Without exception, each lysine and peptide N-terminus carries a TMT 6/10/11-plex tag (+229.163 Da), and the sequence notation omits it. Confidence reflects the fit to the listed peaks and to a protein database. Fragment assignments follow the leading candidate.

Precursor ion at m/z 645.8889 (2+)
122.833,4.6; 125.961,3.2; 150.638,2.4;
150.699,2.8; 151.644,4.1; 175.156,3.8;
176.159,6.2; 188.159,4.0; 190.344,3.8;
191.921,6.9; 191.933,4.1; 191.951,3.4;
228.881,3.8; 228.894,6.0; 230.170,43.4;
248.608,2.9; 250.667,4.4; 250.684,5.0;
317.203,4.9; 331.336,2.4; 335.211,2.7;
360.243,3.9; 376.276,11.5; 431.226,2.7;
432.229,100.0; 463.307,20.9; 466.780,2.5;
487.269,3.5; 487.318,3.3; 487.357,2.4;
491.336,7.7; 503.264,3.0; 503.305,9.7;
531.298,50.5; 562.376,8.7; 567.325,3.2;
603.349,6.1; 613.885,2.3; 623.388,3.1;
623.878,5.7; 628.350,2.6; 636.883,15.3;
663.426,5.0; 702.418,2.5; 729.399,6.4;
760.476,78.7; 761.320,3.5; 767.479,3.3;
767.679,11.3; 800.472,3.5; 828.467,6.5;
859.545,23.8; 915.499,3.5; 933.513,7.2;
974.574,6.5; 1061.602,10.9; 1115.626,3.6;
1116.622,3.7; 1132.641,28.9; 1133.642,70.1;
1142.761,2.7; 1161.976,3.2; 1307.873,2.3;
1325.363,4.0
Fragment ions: y(1) = 376.276, y(2) = 463.307, y(3) = 562.376, y(4) = 663.426, y(5) = 760.476, y(6) = 859.545, y(7) = 974.574, b(1) = 317.203, b(2) = 432.229, b(3) = 531.298, b(4) = 628.350, b(5) = 729.399, b(6) = 828.467, b(7) = 915.499, a(3) = 503.305, a(6) = 800.472, p-H2O++ = 636.883, tag ion = 230.170
Interpretation: SDVPTVSK, confident
PTMs: only the fixed ones
Elemental formula: C51[13C]8H101N11[15N]2O18
Precursor error: +2.8 ppm
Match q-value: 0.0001
Protein's organism: Lacticaseibacillus rhamnosus
Precursor neutral mass: 1289.763 Da
Order taken from the database: none

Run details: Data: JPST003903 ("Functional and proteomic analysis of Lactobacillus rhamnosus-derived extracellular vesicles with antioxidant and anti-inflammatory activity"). Origin (species): Lacticaseibacillus rhamnosus. Recorded for this sample: strain: BS-Pro-8 (KCTC 15876BP); material: bacterial vesicles (extracellular vesicles and cell-derived vesicles, pooled); method: TMT 6-plex, nano-LC C18, Orbitrap Exploris 480; tmt channels: extracellular vesicles and cell-derived vesicles. Proteolysis: trypsin. How were the ions fragmented? By HCD.